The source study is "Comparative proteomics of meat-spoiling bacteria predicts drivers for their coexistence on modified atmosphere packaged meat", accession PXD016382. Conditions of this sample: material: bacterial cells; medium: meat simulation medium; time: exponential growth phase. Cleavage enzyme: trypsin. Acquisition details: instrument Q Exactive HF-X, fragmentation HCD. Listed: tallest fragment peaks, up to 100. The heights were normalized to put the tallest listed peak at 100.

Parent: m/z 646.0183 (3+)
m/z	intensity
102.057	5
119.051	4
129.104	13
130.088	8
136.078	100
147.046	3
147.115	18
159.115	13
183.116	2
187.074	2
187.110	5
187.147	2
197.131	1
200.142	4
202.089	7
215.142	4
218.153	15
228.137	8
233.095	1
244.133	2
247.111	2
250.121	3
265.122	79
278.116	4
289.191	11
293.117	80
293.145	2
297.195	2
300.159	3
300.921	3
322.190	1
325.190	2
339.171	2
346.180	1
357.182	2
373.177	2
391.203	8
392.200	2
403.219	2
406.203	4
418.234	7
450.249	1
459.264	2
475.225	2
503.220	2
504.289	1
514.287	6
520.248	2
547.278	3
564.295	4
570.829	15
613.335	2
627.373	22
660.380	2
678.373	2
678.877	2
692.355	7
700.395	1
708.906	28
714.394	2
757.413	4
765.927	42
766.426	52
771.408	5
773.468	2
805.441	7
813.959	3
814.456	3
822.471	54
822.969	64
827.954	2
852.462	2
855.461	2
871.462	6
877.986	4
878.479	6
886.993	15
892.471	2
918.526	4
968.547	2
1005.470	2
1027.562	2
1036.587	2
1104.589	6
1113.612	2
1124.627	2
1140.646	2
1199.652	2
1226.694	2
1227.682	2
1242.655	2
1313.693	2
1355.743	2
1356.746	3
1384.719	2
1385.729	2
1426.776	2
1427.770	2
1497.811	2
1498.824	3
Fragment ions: y1 147.115 | y2 218.153 | y3 289.191 | y4 418.234 | y5 547.278 | y8 871.462 | y9 1027.562 | y9++ 514.287 | y10 1140.646 | y10++ 570.829 | y11++ 627.373 | y12++ 708.906 | y13++ 765.927 | y14++ 822.471 | y15++ 886.993 | b2 293.117 | b3 406.203 | b4 520.248 | y1-H2O 129.104 | y1-NH3 130.088 | y2-H2O 200.142 | y12-NH3++ 700.395 | y13-NH3++ 757.413 | y14-NH3++ 813.959 | y15-H2O++ 877.986 | y15-NH3++ 878.479 | b4-NH3 503.220 | a2 265.122 | int(IN) 228.137 | int(NY-CO) 250.121 | int(NY) 278.116 | int(PNI) 325.190 | int(EIN-H2O) 339.171 | int(EIN) 357.182 | int(INY) 391.203 | int(INYI) 504.289 | imm(E) 102.057 | imm(Y) 136.078 | y13++ isotope 766.426 | y14-NH3++ isotope 814.456 | y14++ isotope 822.969
Peptide candidates:
#1 YEINYIIRPNIEEAAK (confidence 99%)
Modifications: none | Elemental formula: C88H138N22O27 | Precursor error: +11.8 ppm | Matched intensity: 82% | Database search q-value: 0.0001 | Organism: Carnobacterium maltaromaticum | Neutral mass: 1935.033 Da | Order not shown by the fragments: P9-I11
Another precursor seems to contribute: SVGELLQNQFR, 2+, precursor 645.85. Ions: b2 187.110 | b3 244.133 | y2 322.190 | b4 373.177 | y3 450.249 | y4 564.295 | y5 692.355 | y6 805.441 | y7 918.526 | y9 1104.589